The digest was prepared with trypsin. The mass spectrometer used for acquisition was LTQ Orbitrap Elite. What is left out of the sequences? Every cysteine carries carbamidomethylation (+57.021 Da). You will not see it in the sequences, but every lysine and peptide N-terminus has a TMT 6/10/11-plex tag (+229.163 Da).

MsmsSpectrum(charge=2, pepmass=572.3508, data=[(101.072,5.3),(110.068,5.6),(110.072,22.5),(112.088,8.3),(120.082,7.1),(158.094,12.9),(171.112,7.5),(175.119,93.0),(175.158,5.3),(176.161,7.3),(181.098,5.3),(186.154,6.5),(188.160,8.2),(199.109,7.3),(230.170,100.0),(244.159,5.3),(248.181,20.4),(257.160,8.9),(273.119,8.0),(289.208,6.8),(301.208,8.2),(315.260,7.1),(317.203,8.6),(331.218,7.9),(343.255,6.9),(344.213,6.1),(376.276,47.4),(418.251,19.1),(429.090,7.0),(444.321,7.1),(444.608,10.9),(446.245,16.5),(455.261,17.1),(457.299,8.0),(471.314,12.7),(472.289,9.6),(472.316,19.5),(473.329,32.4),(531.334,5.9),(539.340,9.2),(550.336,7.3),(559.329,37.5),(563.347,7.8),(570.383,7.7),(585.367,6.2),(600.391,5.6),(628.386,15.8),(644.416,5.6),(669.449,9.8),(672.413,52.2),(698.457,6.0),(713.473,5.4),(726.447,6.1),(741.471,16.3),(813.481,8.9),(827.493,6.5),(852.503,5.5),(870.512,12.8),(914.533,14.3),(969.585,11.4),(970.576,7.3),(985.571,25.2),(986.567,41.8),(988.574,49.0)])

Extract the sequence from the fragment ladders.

Precursor (2+) at m/z 572.3508: neutral mass 1142.687 Da.

y ions read from the C-terminal end; the starting point is water plus a proton (19.018):
y1 175.119: +156.101 = R
y? 472.289: +297.170 = residues left unassigned
y? 585.367: +113.078 = L/I
y? 698.457: +113.090 = L/I
y? 827.493: +129.036 = E
From the end of the y ladder to the whole peptide (MH+): 316.20 = S with the terminal +229.16

b series, reading in from the N-terminus, initial value a proton (1.007):
b1 317.203: +316.196 = S with the terminal +229.16
b2 446.245: +129.042 = E
b3 559.329: +113.084 = L/I
b4 672.413: +113.084 = L/I
b6 870.512: +198.099 = maybe P + T; order not shown
b7 969.585: +99.073 = V
From the final b ion to the full peptide (MH+, water subtracted): 156.10 = R

Sequence with mass gaps: SELL<gap 198.099>VR. Mass does not tell L from I, so L stands for either.

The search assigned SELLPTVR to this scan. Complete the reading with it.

Gap 198.099 -> PT (198.100)
Total: 1142.686 Da calculated, 1142.687 Da from the precursor.

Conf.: 99%
Peak identities: [(112.088, "R-NH3 immonium"), (158.094, "y1-NH3"), (175.119, "y1"), (230.170, "whole tag"), (257.160, "y2-NH3"), (289.208, "a1"), (317.203, "b1"), (418.251, "a2"), (446.245, "b2"), (455.261, "y4-NH3"), (472.289, "y4"), (531.334, "a3"), (559.329, "b3"), (563.347, "precursor-H2O++"), (585.367, "y5"), (644.416, "a4"), (672.413, "b4"), (698.457, "y6"), (827.493, "y7"), (852.503, "b6-H2O"), (870.512, "b6"), (969.585, "b7")]